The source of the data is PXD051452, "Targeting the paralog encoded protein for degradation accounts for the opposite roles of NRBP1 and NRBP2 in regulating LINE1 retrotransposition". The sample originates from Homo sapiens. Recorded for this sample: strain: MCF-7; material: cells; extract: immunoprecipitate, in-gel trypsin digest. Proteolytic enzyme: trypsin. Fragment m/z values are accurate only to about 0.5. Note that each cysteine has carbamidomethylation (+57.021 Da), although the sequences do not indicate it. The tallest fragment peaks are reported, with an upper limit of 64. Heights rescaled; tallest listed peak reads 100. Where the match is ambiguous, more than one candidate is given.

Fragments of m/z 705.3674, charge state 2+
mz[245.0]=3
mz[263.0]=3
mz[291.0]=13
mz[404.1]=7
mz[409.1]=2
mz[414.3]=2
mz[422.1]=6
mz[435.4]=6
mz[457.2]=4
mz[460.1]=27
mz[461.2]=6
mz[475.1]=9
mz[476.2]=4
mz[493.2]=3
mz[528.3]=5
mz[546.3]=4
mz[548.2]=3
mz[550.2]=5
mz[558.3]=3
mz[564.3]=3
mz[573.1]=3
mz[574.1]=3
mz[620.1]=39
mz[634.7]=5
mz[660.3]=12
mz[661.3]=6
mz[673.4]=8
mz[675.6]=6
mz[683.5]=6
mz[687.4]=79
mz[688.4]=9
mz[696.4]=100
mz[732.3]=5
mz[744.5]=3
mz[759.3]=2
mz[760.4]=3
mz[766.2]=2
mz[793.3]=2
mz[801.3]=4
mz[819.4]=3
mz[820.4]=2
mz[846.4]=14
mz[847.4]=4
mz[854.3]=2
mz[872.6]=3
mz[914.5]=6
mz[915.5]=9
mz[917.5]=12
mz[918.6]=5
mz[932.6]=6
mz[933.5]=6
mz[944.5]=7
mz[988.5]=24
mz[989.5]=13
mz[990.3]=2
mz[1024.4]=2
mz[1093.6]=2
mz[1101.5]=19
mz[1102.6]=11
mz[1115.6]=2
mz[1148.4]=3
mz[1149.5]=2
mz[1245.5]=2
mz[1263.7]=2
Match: (ac)-EHIAASVSIPSEK, probability 70%
Explained peaks: b2-H2O 291.0, b3-H2O 404.1, b3 422.1, y4 460.1, y4 M+1 461.2, b4-H2O 475.1, b4-H2O M+1 476.2, b4 493.2, b5-H2O 546.3, b5 564.3, y5 573.1, y12^2 620.1, y6 660.3, y6 M+1 661.3, prec-H2O^2 696.4, b7-H2O 732.3, b8-H2O 819.4, b8-H2O M+1 820.4, y8 846.4, y8 M+1 847.4, y9 917.5, y9 M+1 918.6, y10 988.5, y10 M+1 989.5, y11 1101.5, y11 M+1 1102.6, b12-H2O 1245.5, b12 1263.7